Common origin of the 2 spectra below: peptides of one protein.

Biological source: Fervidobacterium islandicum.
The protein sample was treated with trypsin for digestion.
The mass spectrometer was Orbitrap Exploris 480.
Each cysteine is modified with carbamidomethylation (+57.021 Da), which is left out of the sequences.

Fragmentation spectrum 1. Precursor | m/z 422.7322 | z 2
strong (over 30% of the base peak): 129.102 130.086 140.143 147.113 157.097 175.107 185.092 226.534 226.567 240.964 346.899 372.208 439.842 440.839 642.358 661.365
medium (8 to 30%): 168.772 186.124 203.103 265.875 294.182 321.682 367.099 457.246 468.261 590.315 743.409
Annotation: y1 (147.11); y2 (294.18); y3 (457.25); y5 (642.36); y5++ (321.68); y6 (743.41); y6++ (372.21); b2 (203.10); y1-H2O (129.10); y1-NH3 (130.09); b2-H2O (185.09); a2 (175.11); int(GK) (186.12)
Assignment: TTGKYFK, 0.98

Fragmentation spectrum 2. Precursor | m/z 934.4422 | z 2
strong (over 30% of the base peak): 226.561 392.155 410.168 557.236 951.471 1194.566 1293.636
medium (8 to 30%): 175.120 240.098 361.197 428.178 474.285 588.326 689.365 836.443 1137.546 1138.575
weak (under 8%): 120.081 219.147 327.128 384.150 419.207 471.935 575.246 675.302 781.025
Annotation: y1 (175.12); y2 (361.20); y3 (474.29); y4 (588.33); y5 (689.37); y6 (836.44); y7 (951.47); y8 (1137.55); y9 (1194.57); y10 (1293.64); b2 (240.10); b3 (327.13); b4 (428.18); b5 (575.25); b4-H2O (410.17); b5-H2O (557.24); immonium F (120.08)
Assignment: [Gln->pyro-Glu]-QQSTFVGWDFTNIWR, 0.99

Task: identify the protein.
GLUG domain-containing protein (NA23_10010, A0AAI8GDW1).

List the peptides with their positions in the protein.
TTGKYFK (442-448), QQSTFVGWDFTNIWR (719-733).

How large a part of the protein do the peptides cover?
Of 747 residues, they cover 22 (3%).